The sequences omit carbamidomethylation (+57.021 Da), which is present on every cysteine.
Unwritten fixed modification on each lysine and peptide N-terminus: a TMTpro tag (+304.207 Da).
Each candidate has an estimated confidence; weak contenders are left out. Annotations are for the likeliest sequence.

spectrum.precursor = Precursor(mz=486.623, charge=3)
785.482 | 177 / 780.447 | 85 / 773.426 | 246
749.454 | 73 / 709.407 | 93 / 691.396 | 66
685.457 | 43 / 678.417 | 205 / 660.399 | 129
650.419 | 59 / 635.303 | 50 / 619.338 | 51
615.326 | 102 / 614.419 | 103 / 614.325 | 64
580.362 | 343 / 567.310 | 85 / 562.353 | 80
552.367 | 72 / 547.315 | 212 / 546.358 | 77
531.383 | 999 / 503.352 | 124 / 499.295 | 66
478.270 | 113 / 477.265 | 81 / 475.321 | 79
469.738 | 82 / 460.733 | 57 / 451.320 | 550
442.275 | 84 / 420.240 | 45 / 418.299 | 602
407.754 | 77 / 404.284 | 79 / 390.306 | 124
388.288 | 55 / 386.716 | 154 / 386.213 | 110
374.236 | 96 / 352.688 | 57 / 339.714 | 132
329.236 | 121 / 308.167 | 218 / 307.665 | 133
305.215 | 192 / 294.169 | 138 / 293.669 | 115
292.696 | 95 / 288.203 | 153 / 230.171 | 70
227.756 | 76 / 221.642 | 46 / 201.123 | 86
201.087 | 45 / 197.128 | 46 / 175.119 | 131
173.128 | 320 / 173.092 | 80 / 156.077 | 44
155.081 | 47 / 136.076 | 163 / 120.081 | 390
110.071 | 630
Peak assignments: 451.320 [y1+ +K], 580.362 [y2+ +E], 709.407 [y3+ +E], 780.447 [y4+ +A], 418.299 [b1+ +L], 531.383 [b2+ +L], 678.417 [b3+ +M[Oxidation]], 749.454 [b4+ +A], 562.353 [y2-H2O+], 691.396 [y3-H2O+], 614.419 [b3-CH4SO+], 685.457 [b4-CH4SO+], 390.306 [a1+], 650.419 [a3+], 305.215 [whole tag]
Proposed peptide: LLM[Oxidation]AEEK (prob. 50%); or LIM[Oxidation]AEEK (prob. 50%)
Precursor neutral mass: 1456.847 Da

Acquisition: The sample analysed here came from Homo sapiens. Sample details: material: cells. The sample was digested using trypsin. For these spectra the fragmentation method was HCD.